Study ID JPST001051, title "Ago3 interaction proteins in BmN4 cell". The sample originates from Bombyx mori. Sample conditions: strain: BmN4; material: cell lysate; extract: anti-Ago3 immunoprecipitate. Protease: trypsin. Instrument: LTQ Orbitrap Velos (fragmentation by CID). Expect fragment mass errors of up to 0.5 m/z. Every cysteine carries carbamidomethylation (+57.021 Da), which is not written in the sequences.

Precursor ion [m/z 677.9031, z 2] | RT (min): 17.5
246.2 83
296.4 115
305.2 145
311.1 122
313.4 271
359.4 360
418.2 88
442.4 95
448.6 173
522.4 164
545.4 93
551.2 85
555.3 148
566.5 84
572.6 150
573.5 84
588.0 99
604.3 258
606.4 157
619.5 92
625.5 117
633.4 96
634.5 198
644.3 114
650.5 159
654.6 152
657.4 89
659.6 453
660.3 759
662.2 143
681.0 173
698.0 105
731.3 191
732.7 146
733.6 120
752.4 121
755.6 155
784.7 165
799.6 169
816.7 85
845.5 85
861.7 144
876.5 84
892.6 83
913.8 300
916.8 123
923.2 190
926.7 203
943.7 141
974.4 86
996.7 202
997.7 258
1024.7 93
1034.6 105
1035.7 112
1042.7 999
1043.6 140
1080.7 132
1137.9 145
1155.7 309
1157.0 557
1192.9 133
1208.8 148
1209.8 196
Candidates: {"AQLEELQIALVK": "99%"}
Molecular formula: C61H107N15O19
Calculated monoisotopic mass: 1353.7868 Da
Matched intensity: 29%
Backbone bonds with an ion: 7 of 11
Observed mass: 1353.792 Da
Residues whose order the peaks leave open: A1-Q2, L6-A9
Labelled peaks:
246.2 y2
313.4 b3
359.4 y3
442.4 b4
654.6 y6-NH3
784.7 y7
913.8 y8
996.7 b9
1024.7 y9-H2O
1042.7 y9
1043.6 y9 iso1
1155.7 y10
1208.8 b11